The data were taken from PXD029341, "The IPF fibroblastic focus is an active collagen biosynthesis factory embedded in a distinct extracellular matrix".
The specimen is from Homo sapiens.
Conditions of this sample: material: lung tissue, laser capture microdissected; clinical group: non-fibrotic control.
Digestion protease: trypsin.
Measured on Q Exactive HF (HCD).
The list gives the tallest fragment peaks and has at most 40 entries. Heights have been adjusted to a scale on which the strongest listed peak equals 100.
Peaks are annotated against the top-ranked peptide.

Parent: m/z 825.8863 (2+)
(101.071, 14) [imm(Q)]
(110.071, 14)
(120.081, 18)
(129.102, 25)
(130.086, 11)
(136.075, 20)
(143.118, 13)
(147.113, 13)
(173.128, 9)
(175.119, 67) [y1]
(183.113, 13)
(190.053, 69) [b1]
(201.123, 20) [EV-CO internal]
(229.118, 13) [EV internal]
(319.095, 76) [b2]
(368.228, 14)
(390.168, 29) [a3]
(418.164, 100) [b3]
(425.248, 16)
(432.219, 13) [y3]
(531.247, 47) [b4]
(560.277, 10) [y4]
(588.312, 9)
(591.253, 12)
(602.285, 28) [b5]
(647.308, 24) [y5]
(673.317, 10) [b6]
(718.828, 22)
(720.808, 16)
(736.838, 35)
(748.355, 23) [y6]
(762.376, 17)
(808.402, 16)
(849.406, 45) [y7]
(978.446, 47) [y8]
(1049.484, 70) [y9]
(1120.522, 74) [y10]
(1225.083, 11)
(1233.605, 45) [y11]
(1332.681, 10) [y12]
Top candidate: [Acetyl]-M[Oxidation]EVLAAETTSQQER
P(correct): 0.99
Calculated monoisotopic mass: 1649.7567 Da | Share of listed intensity explained: 73% | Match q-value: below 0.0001 | Protein match: Paralemmin-1 (PALM, O75781) | Location: 1-14 | Organism: Homo sapiens | Residues the ladder does not order: Q12-E13